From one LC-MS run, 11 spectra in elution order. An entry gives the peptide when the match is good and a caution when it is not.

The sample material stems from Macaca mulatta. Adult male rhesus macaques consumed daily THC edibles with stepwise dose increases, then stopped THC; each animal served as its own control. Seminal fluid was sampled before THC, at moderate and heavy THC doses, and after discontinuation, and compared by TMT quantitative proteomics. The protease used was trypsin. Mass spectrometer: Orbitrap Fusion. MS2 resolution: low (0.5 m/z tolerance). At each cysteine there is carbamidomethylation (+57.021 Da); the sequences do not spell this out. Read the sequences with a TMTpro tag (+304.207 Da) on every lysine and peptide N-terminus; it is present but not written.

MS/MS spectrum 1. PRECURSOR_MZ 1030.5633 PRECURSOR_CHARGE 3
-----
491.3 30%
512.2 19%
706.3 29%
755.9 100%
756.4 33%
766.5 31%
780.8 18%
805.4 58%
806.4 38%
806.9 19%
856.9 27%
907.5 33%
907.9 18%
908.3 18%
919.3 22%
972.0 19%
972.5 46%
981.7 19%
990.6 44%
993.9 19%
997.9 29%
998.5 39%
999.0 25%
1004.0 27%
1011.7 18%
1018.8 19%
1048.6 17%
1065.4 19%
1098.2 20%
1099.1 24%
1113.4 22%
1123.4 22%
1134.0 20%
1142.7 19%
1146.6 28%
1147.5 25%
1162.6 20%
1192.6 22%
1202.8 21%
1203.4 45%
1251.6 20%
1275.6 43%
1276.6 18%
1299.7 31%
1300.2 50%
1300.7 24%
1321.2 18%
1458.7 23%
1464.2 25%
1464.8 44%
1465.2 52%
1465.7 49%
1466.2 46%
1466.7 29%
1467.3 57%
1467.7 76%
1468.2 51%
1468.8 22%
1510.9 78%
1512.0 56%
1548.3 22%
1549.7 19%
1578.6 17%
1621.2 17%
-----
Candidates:
  ADGSAVNAGVETTTPSKQSNNK isolated at M+1 (prob. 0.99)
Modified residues: only the fixed ones
Matched intensity: 39%
Bonds covered: 10 of 21
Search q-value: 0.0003
Observed mass: 3088.668 Da (M+1 peak)
Explained peaks: 491.3 [b2], 706.3 [b5], 755.9 [y8^2+], 766.5 [y4], 805.4 [b6], 806.4 [b6 isotope], 856.9 [y10^2+], 907.5 [y11^2+], 972.0 [y12^2+], 990.6 [b8], 1098.2 [b17^2+], 1142.7 [y16^2+], 1146.6 [b10], 1147.5 [b10 isotope], 1162.6 [b18^2+], 1192.6 [y17^2+], 1275.6 [b11], 1276.6 [b11 isotope], 1299.7 [y20^2+], 1510.9 [y8], 1512.0 [y8 isotope], 1578.6 [b14]

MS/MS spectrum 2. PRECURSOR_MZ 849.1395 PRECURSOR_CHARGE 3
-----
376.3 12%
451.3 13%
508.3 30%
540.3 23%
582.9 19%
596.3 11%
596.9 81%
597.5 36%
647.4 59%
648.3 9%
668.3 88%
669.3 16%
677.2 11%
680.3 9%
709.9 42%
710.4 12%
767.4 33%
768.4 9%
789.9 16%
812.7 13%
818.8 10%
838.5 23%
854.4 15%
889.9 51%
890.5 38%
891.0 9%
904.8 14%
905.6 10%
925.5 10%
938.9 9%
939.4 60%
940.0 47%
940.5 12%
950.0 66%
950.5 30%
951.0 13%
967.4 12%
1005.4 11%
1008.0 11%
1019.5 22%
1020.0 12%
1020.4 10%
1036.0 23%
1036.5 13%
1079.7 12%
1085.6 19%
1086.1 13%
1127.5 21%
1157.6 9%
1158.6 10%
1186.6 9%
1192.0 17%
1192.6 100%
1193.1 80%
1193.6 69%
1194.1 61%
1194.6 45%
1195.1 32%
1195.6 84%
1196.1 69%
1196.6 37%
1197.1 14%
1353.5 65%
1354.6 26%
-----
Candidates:
  AVGDKLPECEAVCGK (prob. 0.99)
Modified residues: only the fixed ones
Matched intensity: 52%
Bonds covered: 13 of 14
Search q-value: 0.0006
Observed mass: 2544.397 Da
Explained peaks: 376.3 [b1], 451.3 [y1], 508.3 [y2], 540.3 [b5^2+], 596.9 [b6^2+], 647.4 [b4], 648.3 [b4 isotope], 668.3 [y3], 669.3 [y3 isotope], 677.2 [y9^2+], 709.9 [b8^2+], 767.4 [y4], 768.4 [y4 isotope], 789.9 [b9^2+], 838.5 [y5], 854.4 [b10^2+], 889.9 [b11^2+], 939.4 [b12^2+], 950.0 [y11^2+], 967.4 [y6], 1008.0 [y12^2+], 1019.5 [b13^2+], 1036.0 [y13^2+], 1079.7 [b5], 1085.6 [y14^2+], 1127.5 [y7], 1192.6 [b6], 1353.5 [y9], 1354.6 [y9 isotope]

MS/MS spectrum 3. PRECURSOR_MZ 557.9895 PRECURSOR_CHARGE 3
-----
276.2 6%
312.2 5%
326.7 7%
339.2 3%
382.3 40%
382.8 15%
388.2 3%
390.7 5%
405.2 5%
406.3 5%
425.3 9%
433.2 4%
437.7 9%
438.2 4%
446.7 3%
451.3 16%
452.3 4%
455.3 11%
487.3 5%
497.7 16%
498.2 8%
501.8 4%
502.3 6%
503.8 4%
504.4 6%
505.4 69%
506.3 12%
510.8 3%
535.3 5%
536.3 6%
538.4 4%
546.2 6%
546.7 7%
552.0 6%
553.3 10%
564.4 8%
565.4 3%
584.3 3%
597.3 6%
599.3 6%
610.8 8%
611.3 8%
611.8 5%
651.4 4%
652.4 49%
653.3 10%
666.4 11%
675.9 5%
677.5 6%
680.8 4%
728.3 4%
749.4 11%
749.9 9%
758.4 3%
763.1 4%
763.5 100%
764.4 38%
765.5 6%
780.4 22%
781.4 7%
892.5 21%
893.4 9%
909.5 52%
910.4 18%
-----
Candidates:
  TVFQEPIQLHR (prob. 0.99)
Modified residues: only the fixed ones
Matched intensity: 70%
Bonds covered: 9 of 10
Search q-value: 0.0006
Observed mass: 1670.947 Da
Cleavage: one end was not made by the enzyme
Explained peaks: 312.2 [y2], 382.3 [y6^2+], 425.3 [y3], 437.7 [y7-H2O^2+], 455.3 [b5^2+], 487.3 [b2-H2O], 503.8 [b6^2+], 505.4 [b2], 506.3 [b2 isotope], 510.8 [y8^2+], 535.3 [y4-H2O], 536.3 [y4-NH3], 553.3 [y4], 584.3 [y9^2+], 652.4 [b3], 653.3 [b3 isotope], 666.4 [y5], 749.4 [b10^2+], 763.5 [y6], 764.4 [y6 isotope], 780.4 [b4], 781.4 [b4 isotope], 892.5 [y7], 893.4 [y7 isotope], 909.5 [b5], 910.4 [b5 isotope]

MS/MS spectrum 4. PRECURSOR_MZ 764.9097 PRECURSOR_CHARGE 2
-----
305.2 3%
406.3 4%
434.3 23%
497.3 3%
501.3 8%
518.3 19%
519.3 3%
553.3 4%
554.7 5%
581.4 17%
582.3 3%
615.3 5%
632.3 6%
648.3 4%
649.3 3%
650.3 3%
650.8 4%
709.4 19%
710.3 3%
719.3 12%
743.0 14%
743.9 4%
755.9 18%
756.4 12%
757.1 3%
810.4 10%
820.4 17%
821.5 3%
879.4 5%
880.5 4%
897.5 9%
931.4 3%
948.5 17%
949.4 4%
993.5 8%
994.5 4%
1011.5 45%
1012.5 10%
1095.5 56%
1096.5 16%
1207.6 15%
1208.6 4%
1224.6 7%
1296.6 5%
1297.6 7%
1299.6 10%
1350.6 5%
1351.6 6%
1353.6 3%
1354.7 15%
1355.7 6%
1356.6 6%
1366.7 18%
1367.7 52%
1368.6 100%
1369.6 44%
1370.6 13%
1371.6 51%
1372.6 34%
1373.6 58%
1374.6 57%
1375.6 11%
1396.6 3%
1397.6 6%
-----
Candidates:
  EFQTSNPVFR (prob. 0.99)
Modified residues: only the fixed ones
Matched intensity: 41%
Bonds covered: 8 of 9
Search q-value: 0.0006
Observed mass: 1527.805 Da
Cleavage: one end was not made by the enzyme
Explained peaks: 305.2 [y2-NH3], 406.3 [a1], 434.3 [b1], 501.3 [y4-NH3], 518.3 [y4], 519.3 [y4 isotope], 553.3 [a2], 581.4 [b2], 582.3 [b2 isotope], 615.3 [y5-NH3], 632.3 [y5], 709.4 [b3], 710.3 [b3 isotope], 719.3 [y6], 755.9 [parent-H2O^2+], 810.4 [b4], 820.4 [y7], 821.5 [y7 isotope], 879.4 [b5-H2O], 897.5 [b5], 931.4 [y8-NH3], 948.5 [y8], 949.4 [y8 isotope], 993.5 [b6-H2O], 1011.5 [b6], 1012.5 [b6 isotope], 1095.5 [y9], 1096.5 [y9 isotope], 1207.6 [b8], 1208.6 [b8 isotope], 1354.7 [b9], 1355.7 [b9 isotope]

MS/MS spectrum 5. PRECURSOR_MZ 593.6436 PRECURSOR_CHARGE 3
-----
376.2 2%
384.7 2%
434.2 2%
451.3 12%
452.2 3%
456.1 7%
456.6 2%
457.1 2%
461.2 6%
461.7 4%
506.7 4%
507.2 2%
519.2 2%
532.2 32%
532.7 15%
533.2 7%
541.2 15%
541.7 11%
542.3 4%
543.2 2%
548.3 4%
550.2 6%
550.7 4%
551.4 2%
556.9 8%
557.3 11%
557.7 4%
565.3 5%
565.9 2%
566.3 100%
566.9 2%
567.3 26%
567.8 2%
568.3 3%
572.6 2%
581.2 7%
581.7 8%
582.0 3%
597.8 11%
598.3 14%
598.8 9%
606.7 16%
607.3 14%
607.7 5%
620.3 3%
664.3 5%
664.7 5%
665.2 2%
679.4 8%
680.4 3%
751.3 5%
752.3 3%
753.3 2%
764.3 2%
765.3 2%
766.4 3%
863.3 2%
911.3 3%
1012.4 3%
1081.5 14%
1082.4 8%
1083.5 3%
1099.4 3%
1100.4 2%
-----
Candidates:
  WEMCTSIDK isolated at M+1 (prob. 0.99)
Modified residues: only the fixed ones
Matched intensity: 49%
Bonds covered: 7 of 8
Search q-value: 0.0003
Observed mass: 1777.909 Da (M+1 peak)
Explained peaks: 451.3 [y1], 452.2 [y1 isotope], 506.7 [b5^2+], 541.2 [b6-H2O^2+], 548.3 [y2-H2O], 550.2 [b6^2+], 566.3 [y2], 597.8 [b7-H2O^2+], 606.7 [b7^2+], 620.3 [b2], 664.3 [b8^2+], 679.4 [y3], 680.4 [y3 isotope], 751.3 [b3], 752.3 [b3 isotope], 766.4 [y4], 911.3 [b4], 1012.4 [b5], 1081.5 [b6-H2O], 1082.4 [b6-H2O isotope], 1099.4 [b6], 1100.4 [b6 isotope]

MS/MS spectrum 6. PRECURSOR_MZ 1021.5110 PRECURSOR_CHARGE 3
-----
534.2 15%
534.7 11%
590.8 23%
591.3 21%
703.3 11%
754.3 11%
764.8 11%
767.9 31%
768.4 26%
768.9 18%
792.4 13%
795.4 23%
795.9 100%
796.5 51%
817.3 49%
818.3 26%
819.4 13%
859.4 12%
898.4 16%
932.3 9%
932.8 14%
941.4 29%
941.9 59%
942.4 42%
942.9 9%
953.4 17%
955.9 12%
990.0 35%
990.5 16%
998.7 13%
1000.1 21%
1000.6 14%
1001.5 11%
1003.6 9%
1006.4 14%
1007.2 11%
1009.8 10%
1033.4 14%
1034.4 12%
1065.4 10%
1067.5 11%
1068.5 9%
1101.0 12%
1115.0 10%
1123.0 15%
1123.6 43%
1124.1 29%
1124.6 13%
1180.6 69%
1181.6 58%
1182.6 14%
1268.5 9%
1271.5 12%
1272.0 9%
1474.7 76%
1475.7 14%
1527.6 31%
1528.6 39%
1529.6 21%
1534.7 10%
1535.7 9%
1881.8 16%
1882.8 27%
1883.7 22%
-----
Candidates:
  NHNGLLNLPQEPYSFSEPAQ[Deamidated]QAM[Oxidation]R (prob. 0.30)
  NHNGLLNLPQEPYSFSEPAQQ[Deamidated]AM[Oxidation]R (prob. 0.15)
  NHN[Deamidated]GLLNLPQEPYSFSEPAQQAM[Oxidation]R (prob. 0.05)
Observed mass: 3061.511 Da
Explained peaks (best match): 534.2 [b7^2+], 590.8 [b8^2+], 703.3 [b10^2+ or y6-H2O], 764.8 [y13^2+], 767.9 [b11^2+], 818.3 [y7], 819.4 [y7 isotope], 898.4 [b13^2+], 941.4 [b14^2+], 942.4 [y16^2+], 953.4 [b6], 998.7 [y17^2+], 1034.4 [y9], 1067.5 [b7], 1068.5 [b7 isotope], 1123.6 [b17^2+], 1180.6 [b8], 1181.6 [b8 isotope], 1268.5 [y11], 1271.5 [b20^2+], 1528.6 [y13], 1529.6 [y13 isotope], 1534.7 [b11], 1535.7 [b11 isotope], 1882.8 [y16], 1883.7 [y16 isotope]

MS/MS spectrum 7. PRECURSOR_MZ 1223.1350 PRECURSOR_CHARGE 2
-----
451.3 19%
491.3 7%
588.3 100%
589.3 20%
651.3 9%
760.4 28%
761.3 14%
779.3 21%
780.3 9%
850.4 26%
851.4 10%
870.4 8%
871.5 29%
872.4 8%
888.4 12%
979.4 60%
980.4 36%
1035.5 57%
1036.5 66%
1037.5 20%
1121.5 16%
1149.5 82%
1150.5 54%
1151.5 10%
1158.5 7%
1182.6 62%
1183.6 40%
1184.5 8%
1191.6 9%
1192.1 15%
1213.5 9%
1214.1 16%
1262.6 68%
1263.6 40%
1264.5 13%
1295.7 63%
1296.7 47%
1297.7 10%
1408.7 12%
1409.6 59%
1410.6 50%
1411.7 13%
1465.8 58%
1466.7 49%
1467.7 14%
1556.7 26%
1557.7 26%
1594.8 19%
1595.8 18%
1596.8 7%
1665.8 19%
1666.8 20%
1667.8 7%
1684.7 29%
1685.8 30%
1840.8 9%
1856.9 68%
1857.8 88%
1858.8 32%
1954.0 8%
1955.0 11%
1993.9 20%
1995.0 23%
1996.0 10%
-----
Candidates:
  GECQAEGILFFQGDHK isolated at M+1 (prob. 0.99)
Modified residues: only the fixed ones
Matched intensity: 88%
Bonds covered: 13 of 15
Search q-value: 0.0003
Observed mass: 2444.255 Da (M+1 peak)
Explained peaks: 451.3 [y1], 491.3 [b2], 588.3 [y2], 589.3 [y2 isotope], 651.3 [b3], 760.4 [y4], 779.3 [b4], 780.3 [b4 isotope], 850.4 [b5], 851.4 [b5 isotope], 870.4 [y5-H2O], 871.5 [y5-NH3], 872.4 [y5-NH3 isotope], 888.4 [y5], 979.4 [b6], 980.4 [b6 isotope], 1035.5 [y6], 1036.5 [b7], 1037.5 [b7 isotope], 1121.5 [a8], 1149.5 [b8], 1150.5 [b8 isotope], 1182.6 [y7], 1183.6 [y7 isotope], 1213.5 [parent-H2O^2+], 1262.6 [b9], 1263.6 [b9 isotope], 1295.7 [y8], 1296.7 [y8 isotope], 1408.7 [y9], 1409.6 [b10], 1410.6 [b10 isotope], 1465.8 [y10], 1466.7 [y10 isotope], 1556.7 [b11], 1557.7 [b11 isotope], 1594.8 [y11], 1595.8 [y11 isotope], 1665.8 [y12], 1684.7 [b12], 1685.8 [b12 isotope], 1856.9 [b14], 1857.8 [b14 isotope], 1954.0 [y14], 1955.0 [y14 isotope], 1993.9 [b15], 1995.0 [b15 isotope]

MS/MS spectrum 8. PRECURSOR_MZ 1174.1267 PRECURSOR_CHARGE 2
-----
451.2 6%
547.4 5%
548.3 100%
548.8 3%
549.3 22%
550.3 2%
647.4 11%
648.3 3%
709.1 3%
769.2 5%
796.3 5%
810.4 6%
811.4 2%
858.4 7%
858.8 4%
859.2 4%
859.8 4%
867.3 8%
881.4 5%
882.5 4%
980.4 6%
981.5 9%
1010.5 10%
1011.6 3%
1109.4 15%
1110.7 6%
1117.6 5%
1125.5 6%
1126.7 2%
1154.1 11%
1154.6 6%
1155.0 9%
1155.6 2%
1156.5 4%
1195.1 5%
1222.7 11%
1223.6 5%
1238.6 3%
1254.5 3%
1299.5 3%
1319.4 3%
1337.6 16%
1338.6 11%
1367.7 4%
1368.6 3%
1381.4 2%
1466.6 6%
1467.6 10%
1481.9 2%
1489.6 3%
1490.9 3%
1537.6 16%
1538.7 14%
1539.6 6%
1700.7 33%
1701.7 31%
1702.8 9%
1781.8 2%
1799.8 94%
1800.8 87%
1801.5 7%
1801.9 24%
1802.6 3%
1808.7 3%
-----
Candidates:
  PCFSALELDEAYVPK (prob. 0.99)
Modified residues: only the fixed ones
Matched intensity: 73%
Bonds covered: 12 of 14
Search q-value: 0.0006
Observed mass: 2346.239 Da
Explained peaks: 451.2 [y1], 548.3 [y2], 647.4 [y3], 648.3 [y3 isotope], 709.1 [b3], 796.3 [b4], 810.4 [y4], 811.4 [y4 isotope], 867.3 [b5], 881.4 [y5], 882.5 [y5 isotope], 980.4 [b6], 1010.5 [y6], 1011.6 [y6 isotope], 1109.4 [b7], 1125.5 [y7], 1222.7 [b8], 1223.6 [b8 isotope], 1238.6 [y8], 1337.6 [b9], 1338.6 [b9 isotope], 1367.7 [y9], 1368.6 [y9 isotope], 1466.6 [b10], 1537.6 [b11], 1538.7 [b11 isotope], 1700.7 [b12], 1701.7 [b12 isotope], 1781.8 [b13-H2O], 1799.8 [b13], 1800.8 [b13 isotope]

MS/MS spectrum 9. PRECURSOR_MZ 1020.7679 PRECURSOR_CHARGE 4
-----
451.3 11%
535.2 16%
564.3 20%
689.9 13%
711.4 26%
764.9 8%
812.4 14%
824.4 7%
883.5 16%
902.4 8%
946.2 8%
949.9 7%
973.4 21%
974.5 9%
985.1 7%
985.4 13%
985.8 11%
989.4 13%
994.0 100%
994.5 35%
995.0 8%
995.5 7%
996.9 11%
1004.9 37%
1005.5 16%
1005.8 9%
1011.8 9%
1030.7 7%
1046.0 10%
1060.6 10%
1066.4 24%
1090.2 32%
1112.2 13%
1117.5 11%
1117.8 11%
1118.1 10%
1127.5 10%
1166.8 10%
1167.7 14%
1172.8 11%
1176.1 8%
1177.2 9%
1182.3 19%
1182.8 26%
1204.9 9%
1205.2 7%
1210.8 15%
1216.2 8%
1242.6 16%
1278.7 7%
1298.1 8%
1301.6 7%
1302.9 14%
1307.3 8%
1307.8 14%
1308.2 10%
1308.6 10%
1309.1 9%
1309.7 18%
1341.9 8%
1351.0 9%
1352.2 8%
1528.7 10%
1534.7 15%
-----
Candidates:
  DDNPNLPPLVRPEVDVM[Oxidation]CTAFHDN[Deamidated]EATFLK (prob. 0.30)
  DDNPN[Deamidated]LPPLVRPEVDVM[Oxidation]CTAFHDNEATFLK (prob. 0.20)
  DDN[Deamidated]PNLPPLVRPEVDVM[Oxidation]CTAFHDNEATFLK (prob. 0.15)
  DDNPNLPPLVR[Deamidated]PEVDVM[Oxidation]CTAFHDNEATFLK (prob. 0.05)
Observed mass: 4079.042 Da
Explained peaks (best match): 451.3 [y1], 535.2 [b2], 564.3 [y2], 711.4 [y3], 812.4 [y4], 883.5 [y5], 973.4 [b6], 974.5 [b6 isotope], 985.4 [b23^3+], 994.5 [y6-H2O], 1090.2 [b26^3+], 1127.5 [y7], 1182.8 [y28^3+ or b18-H2O^2+], 1210.8 [b29^3+], 1242.6 [y8], 1351.0 [y20^2+ or b21^2+], 1534.7 [b24^2+]

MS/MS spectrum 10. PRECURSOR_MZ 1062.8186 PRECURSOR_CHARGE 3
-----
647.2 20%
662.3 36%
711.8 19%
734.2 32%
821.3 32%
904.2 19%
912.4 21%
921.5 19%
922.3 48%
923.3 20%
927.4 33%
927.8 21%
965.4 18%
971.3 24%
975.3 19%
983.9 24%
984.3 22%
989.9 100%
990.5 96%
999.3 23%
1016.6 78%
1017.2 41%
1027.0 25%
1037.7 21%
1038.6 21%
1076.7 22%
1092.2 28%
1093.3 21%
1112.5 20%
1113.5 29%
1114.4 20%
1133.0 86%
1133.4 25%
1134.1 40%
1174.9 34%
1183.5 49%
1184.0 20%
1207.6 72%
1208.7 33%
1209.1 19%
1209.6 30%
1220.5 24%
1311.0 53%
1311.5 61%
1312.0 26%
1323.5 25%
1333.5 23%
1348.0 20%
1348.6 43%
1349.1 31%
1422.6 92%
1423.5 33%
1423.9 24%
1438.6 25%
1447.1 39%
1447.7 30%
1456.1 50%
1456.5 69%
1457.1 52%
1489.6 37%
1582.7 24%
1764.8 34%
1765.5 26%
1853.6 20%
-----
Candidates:
  STCSGDSGGPLVCDGVLQGITSWGSQPC (prob. 0.90)
Modified residues: only the fixed ones
Matched intensity: 43%
Bonds covered: 16 of 27
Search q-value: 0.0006
Observed mass: 3185.434 Da
Cleavage: one end was not made by the enzyme
Explained peaks: 711.8 [b12^2+], 734.2 [y6], 821.3 [y7], 912.4 [b6], 922.3 [y8], 923.3 [y8 isotope], 927.4 [b16^2+], 983.9 [b17^2+], 999.3 [b7], 1076.7 [b19^2+], 1092.2 [y10], 1093.3 [y10 isotope], 1113.5 [b9], 1114.4 [b9 isotope], 1133.0 [b20^2+], 1183.5 [b21^2+], 1220.5 [y11], 1323.5 [b11], 1333.5 [y12], 1348.6 [b24^2+], 1422.6 [b12], 1423.5 [b12 isotope], 1447.1 [b26-H2O^2+], 1456.5 [b26^2+], 1489.6 [y14], 1582.7 [b13], 1764.8 [y16], 1853.6 [b16]

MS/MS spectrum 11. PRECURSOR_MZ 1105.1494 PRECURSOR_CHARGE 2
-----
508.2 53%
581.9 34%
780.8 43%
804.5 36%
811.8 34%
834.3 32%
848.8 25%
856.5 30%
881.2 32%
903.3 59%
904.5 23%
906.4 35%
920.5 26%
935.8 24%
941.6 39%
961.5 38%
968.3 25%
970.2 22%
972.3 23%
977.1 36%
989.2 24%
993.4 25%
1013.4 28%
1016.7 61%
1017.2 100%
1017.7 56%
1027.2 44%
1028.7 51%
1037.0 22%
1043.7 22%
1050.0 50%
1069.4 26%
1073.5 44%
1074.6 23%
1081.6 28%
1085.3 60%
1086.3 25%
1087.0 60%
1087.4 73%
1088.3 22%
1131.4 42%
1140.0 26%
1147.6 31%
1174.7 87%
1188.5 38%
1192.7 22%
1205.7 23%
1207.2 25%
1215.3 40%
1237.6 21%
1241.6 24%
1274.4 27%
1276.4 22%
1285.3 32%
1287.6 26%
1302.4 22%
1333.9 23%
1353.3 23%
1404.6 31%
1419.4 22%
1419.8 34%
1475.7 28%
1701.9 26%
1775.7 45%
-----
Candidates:
  EVTVAVTSTPN[Deamidated]AILGK (prob. 0.95)
Modified residues: deamidation on N11
Matched intensity: 24%
Bonds covered: 9 of 15
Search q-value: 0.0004
Observed mass: 2208.284 Da
Explained peaks: 508.2 [y2], 804.5 [b5], 903.3 [b6], 904.5 [b6 isotope], 920.5 [y6], 1017.2 [y7], 1073.5 [b8-H2O], 1074.6 [b8-H2O isotope], 1192.7 [b9], 1205.7 [y9], 1404.6 [b11], 1475.7 [b12], 1701.9 [b14], 1775.7 [y15]